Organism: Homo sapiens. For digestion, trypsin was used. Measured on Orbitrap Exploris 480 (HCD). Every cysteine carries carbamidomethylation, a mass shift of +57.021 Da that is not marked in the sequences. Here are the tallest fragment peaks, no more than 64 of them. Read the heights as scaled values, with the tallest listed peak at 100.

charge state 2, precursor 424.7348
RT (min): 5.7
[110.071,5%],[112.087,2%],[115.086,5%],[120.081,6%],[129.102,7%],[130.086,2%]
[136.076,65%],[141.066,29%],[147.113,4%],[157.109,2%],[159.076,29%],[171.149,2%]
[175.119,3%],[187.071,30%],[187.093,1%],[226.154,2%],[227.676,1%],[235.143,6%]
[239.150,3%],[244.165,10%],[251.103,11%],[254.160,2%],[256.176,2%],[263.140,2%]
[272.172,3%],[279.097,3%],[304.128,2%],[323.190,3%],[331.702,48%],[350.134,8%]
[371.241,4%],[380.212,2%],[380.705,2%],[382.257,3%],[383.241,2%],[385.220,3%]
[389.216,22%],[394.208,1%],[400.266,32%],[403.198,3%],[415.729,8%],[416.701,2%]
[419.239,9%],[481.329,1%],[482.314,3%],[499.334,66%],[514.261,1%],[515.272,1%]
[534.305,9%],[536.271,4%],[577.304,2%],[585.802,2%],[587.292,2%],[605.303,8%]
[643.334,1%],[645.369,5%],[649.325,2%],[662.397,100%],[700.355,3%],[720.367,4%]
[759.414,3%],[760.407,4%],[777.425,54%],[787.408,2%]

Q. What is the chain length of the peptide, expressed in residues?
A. Number of residues: 7.

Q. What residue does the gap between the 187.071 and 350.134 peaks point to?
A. They sit 163.063 apart, and that matches tyrosine (Y) (residue mass 163.063).

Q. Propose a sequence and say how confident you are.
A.
1) ADYVRPK (secure)

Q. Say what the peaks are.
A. [(112.087, "Imm-R-NH3"), (129.102, "y1-H2O"), (130.086, "y1-NH3"), (136.076, "Imm-Y"), (147.113, "y1"), (159.076, "a2"), (187.071, "b2"), (226.154, "y2-H2O"), (235.143, "internal YV-CO"), (244.165, "y2"), (251.103, "internal DY-CO"), (254.160, "internal RP"), (256.176, "internal VR"), (263.140, "internal YV"), (279.097, "internal DY"), (323.190, "y5-NH3++"), (331.702, "y5++"), (350.134, "b3"), (380.212, "y6-H2O++"), (380.705, "y6-NH3++"), (382.257, "y3-H2O"), (383.241, "y3-NH3"), (389.216, "y6++"), (400.266, "y3"), (415.729, "precursor-H2O++"), (419.239, "internal YVR"), (499.334, "y4"), (577.304, "a5"), (587.292, "b5-H2O"), (605.303, "b5"), (645.369, "y5-NH3"), (662.397, "y5"), (759.414, "y6-H2O"), (777.425, "y6")]

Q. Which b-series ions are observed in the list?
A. b2, b3 and b5.

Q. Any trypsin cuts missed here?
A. Zero missed sites.

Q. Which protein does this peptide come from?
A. Calcium-activated chloride channel regulator 1 (CLCA1, A8K7I4), residues 89 to 95.